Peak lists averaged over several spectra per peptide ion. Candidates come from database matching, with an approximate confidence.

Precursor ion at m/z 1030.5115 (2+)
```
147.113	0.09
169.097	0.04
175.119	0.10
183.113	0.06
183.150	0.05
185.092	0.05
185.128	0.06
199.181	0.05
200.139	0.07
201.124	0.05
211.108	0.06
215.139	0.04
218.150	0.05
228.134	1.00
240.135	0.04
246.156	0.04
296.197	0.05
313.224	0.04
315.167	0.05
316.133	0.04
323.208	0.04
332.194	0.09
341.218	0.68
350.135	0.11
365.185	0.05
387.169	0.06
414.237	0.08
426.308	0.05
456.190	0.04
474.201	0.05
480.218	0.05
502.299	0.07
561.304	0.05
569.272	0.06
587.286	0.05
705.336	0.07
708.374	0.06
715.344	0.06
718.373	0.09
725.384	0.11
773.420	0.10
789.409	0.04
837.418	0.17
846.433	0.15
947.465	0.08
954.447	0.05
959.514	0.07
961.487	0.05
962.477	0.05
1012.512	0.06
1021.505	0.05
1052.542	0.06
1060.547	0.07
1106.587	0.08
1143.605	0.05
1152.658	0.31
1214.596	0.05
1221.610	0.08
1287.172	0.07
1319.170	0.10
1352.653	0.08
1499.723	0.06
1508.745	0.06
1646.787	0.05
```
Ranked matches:
#1 KVADFFMDFLGASEGLNAK [0.99]
Modifications: none; Formula: C94H142N22O28S; Calculated monoisotopic mass: 2059.0085 Da; Share of listed intensity explained: 26%; Backbone bonds with an ion: 14 of 18; Protein's organism: Escherichia coli; Stretches of unproven order: K1-D4, G15-L16
Peak assignments:
846.433	y9
147.113	y1
332.194	y3
718.373	y7
1106.587	y11
1352.653	y13
1221.610	y12
414.237	b4
502.299	y5
959.514	y10
200.139	y2-H2O
1499.723	y14
715.344	b13²⁺
708.374	b6
218.150	y2
954.447	b8
315.167	y3-NH3
1214.596	b10
201.124	y2-NH3
561.304	b5
1021.505	precursor-H2O²⁺
1646.787	y15
789.409	y8

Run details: Organism(s): Escherichia coli. Method used for fragmentation: HCD.